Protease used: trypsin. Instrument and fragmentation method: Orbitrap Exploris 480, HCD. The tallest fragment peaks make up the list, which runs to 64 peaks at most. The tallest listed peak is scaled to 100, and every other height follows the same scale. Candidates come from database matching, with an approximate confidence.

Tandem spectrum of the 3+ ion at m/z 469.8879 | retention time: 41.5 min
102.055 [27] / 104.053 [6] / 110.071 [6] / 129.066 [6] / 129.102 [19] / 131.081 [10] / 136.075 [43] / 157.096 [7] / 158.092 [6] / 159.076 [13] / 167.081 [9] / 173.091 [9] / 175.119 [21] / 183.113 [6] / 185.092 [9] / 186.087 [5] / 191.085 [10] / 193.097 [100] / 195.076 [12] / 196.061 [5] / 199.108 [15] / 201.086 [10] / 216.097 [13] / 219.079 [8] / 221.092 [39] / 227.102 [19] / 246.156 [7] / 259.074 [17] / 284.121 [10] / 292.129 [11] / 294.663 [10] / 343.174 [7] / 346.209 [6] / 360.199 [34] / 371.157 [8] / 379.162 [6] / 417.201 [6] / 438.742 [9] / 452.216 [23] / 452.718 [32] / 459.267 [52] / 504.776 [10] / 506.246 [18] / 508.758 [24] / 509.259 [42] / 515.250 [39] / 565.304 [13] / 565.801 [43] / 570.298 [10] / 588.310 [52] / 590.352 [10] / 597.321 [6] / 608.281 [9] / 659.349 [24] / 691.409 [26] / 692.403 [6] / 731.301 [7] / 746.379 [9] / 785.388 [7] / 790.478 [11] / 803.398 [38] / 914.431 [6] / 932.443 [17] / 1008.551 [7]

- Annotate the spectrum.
  imm(E) = 102.055, int(AS-CO) = 131.081, imm(Y) = 136.075, int(SP-CO) = 157.096, y1-NH3 = 158.092, int(AS) = 159.076, int(SP-H2O) = 167.081, int(AE-CO) = 173.091, y1 = 175.119, int(SP) = 185.092, int(NA) = 186.087, a2 = 193.097, int(PE-CO) = 199.108, int(AE) = 201.086, int(GSA) = 216.097, b2 = 221.092, int(PE) = 227.102, y2 = 246.156, b3 = 292.129, y3-NH3 = 343.174, y3 = 360.199, int(SPEG) = 371.157, b4 = 379.162, y4 = 459.267, y10-H2O^2 = 506.246, y10^2 = 515.250, y5-H2O = 570.298, y5 = 588.310, y6 = 659.349, b8-H2O = 731.301, y7 = 746.379, y8-H2O = 785.388, y8 = 803.398, y9-H2O = 914.431, y9 = 932.443

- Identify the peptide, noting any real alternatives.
  GYASPEGSAEVNAR
Estimated confidence: 0.99

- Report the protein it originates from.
  Bacterial outer membrane protein (BT_1391, Q8A7Y3, Bacteroides thetaiotaomicron), residues 312 to 325; number of other genes with the same peptide: 5.

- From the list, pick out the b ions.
  b2, b3 and b4.

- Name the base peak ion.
  m/z 193.097, ion a2, the first 2 residues (GY), charge 1+, minus CO.